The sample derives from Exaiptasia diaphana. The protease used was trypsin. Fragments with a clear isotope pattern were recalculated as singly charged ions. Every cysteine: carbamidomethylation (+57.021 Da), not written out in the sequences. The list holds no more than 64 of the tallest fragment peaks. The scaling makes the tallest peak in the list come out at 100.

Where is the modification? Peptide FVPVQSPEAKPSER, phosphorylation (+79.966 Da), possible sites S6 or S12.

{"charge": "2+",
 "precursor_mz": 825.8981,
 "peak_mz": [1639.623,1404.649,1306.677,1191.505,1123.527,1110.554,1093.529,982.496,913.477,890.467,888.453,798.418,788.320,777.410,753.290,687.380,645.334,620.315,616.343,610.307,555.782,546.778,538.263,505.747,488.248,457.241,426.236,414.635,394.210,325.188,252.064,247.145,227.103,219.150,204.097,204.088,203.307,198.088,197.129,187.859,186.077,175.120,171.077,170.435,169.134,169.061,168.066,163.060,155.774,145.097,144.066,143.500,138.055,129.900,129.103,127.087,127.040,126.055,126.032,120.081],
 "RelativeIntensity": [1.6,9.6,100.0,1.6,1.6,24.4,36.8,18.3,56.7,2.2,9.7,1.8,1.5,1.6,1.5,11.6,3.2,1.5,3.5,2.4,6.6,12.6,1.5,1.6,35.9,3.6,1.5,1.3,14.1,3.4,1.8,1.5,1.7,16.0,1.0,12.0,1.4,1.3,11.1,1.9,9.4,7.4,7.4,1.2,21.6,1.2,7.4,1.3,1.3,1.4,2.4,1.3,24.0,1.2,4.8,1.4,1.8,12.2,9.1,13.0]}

The ions y4 at 488.248, y6 at 687.380 and y8 at 913.477 fit S6 and not S12. Site = S6; peptide = FVPVQS[+79.9663]PEAKPSER.

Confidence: 99%
Fragment annotation:
y1	175.120
y4	488.248
y5	616.343
y6	687.380
y8	913.477
y8^2+	457.241
y12	1404.649
b2	247.145
y7-H2O	798.418
y9-H3PO4	982.496
y10-H3PO4	1110.554
y10-NH3	1191.505
y10-H3PO4^2+	555.782
y12-H3PO4	1306.677
a2	219.150
internal VP-CO	169.134
internal VP	197.129
internal PE	227.103
internal PVQ	325.188
internal PEAK	426.236
immonium F	120.081